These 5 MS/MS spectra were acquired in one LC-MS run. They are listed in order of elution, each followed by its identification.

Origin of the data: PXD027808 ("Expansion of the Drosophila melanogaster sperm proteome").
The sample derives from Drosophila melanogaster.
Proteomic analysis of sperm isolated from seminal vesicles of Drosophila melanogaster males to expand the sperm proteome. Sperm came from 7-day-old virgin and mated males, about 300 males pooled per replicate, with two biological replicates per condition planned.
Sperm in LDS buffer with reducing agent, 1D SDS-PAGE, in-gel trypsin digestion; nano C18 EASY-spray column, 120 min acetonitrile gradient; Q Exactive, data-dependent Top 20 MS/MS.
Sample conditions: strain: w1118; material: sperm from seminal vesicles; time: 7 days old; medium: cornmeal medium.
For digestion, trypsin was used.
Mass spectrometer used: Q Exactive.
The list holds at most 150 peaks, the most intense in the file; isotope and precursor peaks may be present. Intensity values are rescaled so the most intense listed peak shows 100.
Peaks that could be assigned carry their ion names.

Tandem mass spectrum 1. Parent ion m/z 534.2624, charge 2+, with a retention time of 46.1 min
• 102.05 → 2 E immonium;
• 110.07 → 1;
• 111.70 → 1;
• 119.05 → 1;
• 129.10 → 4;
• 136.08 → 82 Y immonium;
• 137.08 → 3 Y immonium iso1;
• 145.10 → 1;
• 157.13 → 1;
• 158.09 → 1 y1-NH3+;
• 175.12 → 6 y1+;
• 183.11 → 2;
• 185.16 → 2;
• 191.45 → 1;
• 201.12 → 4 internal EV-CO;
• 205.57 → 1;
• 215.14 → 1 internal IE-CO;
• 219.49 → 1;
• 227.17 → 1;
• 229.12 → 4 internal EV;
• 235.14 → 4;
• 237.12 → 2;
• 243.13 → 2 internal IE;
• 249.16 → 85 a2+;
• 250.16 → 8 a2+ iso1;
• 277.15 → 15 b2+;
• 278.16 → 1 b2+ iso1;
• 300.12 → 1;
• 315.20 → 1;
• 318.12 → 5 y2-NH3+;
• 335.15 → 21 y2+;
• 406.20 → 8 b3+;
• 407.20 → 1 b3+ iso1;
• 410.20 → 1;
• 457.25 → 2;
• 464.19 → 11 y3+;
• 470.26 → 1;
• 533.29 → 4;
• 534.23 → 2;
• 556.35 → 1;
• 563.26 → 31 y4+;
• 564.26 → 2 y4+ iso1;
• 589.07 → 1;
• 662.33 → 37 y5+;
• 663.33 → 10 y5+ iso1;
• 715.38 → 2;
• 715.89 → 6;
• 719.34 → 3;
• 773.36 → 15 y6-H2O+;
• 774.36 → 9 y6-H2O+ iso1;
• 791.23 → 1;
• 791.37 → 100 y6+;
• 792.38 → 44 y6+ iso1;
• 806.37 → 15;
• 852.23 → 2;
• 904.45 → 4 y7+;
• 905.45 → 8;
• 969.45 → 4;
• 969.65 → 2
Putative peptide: YIEVVEC(cam)R, near certain

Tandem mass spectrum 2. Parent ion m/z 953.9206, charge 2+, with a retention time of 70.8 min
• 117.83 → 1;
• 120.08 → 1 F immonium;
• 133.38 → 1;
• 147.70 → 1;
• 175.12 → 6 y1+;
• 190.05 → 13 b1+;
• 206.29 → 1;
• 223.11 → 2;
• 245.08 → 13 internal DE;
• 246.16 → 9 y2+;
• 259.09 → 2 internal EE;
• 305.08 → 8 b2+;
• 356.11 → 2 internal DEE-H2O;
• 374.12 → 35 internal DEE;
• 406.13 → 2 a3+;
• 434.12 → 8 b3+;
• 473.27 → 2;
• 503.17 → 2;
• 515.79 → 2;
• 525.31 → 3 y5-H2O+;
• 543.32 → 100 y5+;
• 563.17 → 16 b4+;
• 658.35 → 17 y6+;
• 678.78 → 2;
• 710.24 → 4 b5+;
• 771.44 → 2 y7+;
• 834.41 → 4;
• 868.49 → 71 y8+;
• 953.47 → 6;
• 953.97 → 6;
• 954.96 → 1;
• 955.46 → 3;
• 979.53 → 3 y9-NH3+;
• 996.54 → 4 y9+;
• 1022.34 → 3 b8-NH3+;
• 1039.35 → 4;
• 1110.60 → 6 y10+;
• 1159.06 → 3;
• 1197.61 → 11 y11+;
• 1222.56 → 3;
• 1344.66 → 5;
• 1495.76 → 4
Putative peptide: (ac)-M(ox)DEEFSNQPIDPSIAR, very likely

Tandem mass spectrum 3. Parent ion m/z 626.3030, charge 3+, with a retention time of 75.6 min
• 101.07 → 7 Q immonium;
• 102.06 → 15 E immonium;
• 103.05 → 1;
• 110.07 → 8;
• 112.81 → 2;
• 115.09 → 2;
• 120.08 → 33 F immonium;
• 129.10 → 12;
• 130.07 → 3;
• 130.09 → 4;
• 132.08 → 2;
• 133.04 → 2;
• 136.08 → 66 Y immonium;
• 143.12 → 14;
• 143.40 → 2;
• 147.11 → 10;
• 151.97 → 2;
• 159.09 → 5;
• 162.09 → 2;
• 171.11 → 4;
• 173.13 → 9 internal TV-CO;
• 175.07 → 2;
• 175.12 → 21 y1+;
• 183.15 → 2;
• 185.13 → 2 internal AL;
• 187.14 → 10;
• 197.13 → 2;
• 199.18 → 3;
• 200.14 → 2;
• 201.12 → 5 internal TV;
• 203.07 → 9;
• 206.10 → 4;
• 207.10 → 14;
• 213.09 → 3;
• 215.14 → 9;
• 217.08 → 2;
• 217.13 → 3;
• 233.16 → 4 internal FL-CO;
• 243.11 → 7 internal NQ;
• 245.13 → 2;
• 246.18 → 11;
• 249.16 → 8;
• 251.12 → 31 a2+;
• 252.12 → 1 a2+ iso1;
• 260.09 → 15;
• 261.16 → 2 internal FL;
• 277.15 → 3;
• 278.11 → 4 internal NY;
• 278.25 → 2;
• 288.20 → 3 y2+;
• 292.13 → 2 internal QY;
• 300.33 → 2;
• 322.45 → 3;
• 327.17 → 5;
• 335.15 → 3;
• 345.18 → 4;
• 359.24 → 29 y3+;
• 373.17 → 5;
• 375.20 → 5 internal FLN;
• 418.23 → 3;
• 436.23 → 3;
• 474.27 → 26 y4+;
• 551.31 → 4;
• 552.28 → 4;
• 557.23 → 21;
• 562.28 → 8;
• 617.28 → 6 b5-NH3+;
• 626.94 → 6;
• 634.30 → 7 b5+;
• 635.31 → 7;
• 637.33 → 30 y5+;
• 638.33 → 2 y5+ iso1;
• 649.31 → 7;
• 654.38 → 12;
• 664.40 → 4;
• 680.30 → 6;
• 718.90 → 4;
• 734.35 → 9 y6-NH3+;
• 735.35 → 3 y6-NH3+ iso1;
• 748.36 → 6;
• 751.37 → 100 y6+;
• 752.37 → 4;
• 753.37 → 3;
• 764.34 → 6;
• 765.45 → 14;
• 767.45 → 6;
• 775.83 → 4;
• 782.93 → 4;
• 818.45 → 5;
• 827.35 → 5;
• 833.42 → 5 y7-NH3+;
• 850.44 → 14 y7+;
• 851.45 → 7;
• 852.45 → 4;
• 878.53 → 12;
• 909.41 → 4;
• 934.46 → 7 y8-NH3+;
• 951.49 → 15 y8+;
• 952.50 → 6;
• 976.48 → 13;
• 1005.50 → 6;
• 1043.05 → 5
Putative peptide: MFLNQYETVNYDALR, near certain

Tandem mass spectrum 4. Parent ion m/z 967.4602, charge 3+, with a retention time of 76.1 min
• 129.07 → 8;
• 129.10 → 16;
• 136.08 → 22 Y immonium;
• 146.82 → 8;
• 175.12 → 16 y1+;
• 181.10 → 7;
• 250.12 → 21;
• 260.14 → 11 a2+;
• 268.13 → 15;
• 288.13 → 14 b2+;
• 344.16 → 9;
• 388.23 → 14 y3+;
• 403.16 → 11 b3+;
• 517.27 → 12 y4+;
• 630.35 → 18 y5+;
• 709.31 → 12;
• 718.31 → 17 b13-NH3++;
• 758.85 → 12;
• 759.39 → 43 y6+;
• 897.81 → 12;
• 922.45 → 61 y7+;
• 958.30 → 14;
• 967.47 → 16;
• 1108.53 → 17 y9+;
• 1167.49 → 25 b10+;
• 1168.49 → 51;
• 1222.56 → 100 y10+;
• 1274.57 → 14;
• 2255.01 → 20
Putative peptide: TWDEGKADTYPTSILNGEYEIENVR, very likely

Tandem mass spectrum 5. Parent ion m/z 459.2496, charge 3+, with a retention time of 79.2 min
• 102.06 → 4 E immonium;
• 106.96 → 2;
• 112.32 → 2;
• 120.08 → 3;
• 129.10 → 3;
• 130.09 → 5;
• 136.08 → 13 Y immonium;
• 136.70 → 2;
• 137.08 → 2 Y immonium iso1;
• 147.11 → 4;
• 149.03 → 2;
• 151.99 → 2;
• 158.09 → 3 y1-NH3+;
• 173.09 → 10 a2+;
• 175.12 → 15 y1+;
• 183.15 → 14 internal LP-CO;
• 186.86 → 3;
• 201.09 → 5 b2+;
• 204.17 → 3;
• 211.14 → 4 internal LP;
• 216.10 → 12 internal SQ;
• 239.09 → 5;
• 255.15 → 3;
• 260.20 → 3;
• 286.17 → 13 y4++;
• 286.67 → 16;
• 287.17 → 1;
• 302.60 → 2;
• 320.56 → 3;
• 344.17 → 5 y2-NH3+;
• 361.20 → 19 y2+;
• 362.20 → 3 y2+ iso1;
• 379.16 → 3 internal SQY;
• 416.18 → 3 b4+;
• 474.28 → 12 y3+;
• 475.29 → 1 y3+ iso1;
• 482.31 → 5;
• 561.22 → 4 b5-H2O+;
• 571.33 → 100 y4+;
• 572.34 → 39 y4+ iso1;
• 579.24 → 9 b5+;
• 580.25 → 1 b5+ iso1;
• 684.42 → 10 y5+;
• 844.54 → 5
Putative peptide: AESQYLLPIWR, near certain